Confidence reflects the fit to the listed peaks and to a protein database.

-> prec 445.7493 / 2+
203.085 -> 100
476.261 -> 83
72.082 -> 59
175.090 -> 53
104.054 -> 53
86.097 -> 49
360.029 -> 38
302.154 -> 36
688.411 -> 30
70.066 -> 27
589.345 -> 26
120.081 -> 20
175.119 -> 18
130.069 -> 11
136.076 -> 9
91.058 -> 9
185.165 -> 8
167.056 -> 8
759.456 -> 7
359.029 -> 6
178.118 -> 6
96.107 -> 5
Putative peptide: MAVLPFGR (prob. 0.99)
PTMs: none
Precursor mass error: -0.4 ppm
Share of listed intensity explained: 85%
Assignments: b2 (203.085), y4 (476.261), Imm-V (72.082), a2 (175.090), Imm-M (104.054), Imm-L/I (86.097), b3 (302.154), y6 (688.411), Imm-P (70.066), y5 (589.345), Imm-F (120.081), y1 (175.119), y7 (759.456)

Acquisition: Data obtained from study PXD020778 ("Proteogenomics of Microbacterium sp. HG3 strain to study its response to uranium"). The material is from Microbacterium sp. Sample conditions: strain: HG3. The proteins were cleaved with trypsin. Acquired on Q Exactive HF.